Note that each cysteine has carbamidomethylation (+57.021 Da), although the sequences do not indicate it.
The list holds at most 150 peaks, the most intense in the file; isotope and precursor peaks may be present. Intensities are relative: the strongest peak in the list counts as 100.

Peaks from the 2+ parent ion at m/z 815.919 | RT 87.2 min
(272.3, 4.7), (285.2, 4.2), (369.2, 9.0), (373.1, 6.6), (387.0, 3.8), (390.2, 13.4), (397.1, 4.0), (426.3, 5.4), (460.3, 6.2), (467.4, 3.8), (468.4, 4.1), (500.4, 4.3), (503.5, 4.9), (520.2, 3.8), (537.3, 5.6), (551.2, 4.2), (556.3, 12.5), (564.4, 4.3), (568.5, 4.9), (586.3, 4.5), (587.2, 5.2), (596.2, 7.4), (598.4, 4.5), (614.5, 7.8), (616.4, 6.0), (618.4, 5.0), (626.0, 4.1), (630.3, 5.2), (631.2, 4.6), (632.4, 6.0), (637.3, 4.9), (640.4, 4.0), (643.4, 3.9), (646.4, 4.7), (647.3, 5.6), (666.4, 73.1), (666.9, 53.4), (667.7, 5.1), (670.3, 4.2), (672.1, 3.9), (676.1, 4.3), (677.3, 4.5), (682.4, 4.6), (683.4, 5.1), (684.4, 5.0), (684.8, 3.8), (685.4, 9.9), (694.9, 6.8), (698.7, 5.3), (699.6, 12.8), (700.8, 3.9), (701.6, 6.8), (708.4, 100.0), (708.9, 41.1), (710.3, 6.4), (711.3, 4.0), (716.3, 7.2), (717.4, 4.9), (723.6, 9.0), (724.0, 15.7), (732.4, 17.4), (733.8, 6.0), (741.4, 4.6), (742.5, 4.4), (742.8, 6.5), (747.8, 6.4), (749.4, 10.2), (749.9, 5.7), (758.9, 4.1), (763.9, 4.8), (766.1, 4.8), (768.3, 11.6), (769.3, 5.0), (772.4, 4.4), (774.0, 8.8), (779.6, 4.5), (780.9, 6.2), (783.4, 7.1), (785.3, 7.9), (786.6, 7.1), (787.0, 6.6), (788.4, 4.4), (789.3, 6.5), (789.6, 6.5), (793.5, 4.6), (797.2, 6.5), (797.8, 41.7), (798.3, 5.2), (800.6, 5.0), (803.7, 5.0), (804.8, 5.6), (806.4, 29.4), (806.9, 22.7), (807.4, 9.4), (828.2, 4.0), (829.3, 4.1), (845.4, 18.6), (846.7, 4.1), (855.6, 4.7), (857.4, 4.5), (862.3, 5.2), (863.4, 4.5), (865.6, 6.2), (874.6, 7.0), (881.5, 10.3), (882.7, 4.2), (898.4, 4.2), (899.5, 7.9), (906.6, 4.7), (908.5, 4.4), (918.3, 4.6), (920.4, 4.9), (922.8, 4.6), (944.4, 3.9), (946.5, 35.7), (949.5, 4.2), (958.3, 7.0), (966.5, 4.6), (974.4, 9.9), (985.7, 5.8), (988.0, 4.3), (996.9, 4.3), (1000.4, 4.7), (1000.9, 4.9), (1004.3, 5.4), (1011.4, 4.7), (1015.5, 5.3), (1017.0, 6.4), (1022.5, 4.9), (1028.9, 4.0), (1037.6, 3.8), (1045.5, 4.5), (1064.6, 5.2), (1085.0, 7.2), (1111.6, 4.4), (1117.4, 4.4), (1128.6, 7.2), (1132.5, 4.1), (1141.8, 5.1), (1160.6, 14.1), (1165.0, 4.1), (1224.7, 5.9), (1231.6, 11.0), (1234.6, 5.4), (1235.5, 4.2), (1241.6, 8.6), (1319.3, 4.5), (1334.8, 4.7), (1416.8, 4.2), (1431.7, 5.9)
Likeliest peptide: AQSLADVTLNDISQR
Certainty: 0.99
Could also be: none found
Formula: C67H115N21O26
Calculated monoisotopic mass: 1629.8322 Da
Intensity explained: 18%
Bond coverage: 9 of 14
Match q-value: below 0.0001
Species: Prymnesium parvum
Marked peaks: 946.5 -> y8, 806.9 -> p-H2O²⁺, 845.4 -> y7, 732.4 -> y6, 1160.6 -> y10, 390.2 -> y3, 768.3 -> b8-H2O, 1231.6 -> y11, 881.5 -> b9-H2O, 685.4 -> b7, 1241.6 -> b12, 899.5 -> b9, 1128.6 -> b11, 1224.7 -> b12-NH3, 618.4 -> y5, 1045.5 -> y9, 586.3 -> b6, 1111.6 -> b11-NH3, 285.2 -> y2-H2O, 882.7 -> b9-H2O iso1

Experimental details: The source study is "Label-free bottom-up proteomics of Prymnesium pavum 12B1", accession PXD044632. Derived from Prymnesium parvum. Recorded for this sample: strain: 12B1; material: lyophilized cell pellet; extract: tryptic peptides (urea/SDS lysate). The enzyme used for digestion was trypsin. Which instrument and fragmentation? Orbitrap Fusion and CID. The fragment scans are low resolution (about ±0.5 m/z).